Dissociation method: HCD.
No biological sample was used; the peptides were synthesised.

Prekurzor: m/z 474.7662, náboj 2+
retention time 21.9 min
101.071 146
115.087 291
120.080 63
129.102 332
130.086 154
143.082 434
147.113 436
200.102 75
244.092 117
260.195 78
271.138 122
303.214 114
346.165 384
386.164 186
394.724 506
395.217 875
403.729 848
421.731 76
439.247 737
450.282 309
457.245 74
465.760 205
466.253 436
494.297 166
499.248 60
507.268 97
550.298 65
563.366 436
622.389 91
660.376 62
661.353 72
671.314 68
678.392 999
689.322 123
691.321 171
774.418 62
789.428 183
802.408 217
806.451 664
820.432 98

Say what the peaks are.
147.113 is y1+; 303.214 is y2+; 450.282 is y3+; 563.366 is y4+; 678.392 is y5+; 806.451 is y6+; 403.729 is y6++; 439.247 is y7++; 143.082 is b2+; 271.138 is b3+; 386.164 is b4+; 499.248 is b5+; 129.102 is y1-H2O+; 130.086 is y1-NH3+; 660.376 is y5-H2O+; 789.428 is y6-NH3+; 394.724 is y6-H2O++; 395.217 is y6-NH3++; 115.087 is a2+; 465.760 is p-H2O++; 466.253 is p-NH3++; 200.102 is int. AQ; 244.092 is int. QD; 101.071 is imm. Q; 120.080 is imm. F

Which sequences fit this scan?
AAQDLFRK - very high

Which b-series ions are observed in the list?
b2, b3, b4 and b5.

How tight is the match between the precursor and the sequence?
The m/z should be 474.7667 in theory, so the error is -1.1 ppm.